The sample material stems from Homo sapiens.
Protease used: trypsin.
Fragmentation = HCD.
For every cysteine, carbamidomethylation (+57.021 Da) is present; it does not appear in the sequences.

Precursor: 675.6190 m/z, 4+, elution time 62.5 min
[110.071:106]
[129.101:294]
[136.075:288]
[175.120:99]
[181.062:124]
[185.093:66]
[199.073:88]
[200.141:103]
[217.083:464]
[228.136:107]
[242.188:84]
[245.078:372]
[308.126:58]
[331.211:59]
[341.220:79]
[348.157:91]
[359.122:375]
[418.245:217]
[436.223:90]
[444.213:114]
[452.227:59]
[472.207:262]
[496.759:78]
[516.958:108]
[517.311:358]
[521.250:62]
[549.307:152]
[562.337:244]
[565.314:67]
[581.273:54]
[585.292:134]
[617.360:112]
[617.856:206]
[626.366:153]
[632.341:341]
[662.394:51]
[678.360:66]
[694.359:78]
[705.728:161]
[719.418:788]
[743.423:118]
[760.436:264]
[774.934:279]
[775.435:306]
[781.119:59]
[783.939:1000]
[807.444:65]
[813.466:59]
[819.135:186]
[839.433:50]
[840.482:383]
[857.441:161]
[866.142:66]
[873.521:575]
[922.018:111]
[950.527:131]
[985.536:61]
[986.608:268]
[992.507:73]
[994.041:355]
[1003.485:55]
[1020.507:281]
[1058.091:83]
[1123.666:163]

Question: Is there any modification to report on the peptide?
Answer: No modification to report.

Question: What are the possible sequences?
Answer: DENLLKSGYIESVQHILKDVSGVR
Probability correct: 99%

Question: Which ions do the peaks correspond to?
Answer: 175.120 = y1, 331.211 = y3, 418.245 = y4, 517.311 = y5, 632.341 = y6, 760.436 = y7, 873.521 = y8, 986.608 = y9, 1123.666 = y10, 562.337 = y10^2, 626.366 = y11^2, 719.418 = y13^2, 783.939 = y14^2, 840.482 = y15^2, 922.018 = y16^2, 950.527 = y17^2, 994.041 = y18^2, 1058.091 = y19^2, 705.728 = y19^3, 743.423 = y20^3, 781.119 = y21^3, 819.135 = y22^3, 245.078 = b2, 359.122 = b3, 472.207 = b4, 585.292 = b5, 857.441 = b8, 1020.507 = b9, 617.360 = y11-H2O^2, 617.856 = y11-NH3^2, 774.934 = y14-H2O^2, 985.536 = y18-NH3^2, 839.433 = b8-H2O, 1003.485 = b9-NH3, 217.083 = a2, 444.213 = a4, 992.507 = a9, 200.141 = internal NL-CO, 228.136 = internal NL, 242.188 = internal LK, 308.126 = internal SGY, 341.220 = internal NLL, 436.223 = internal KSGY, 452.227 = internal SVQH, 110.071 = H immonium, 136.075 = Y immonium, 775.435 = y14-H2O^2 iso1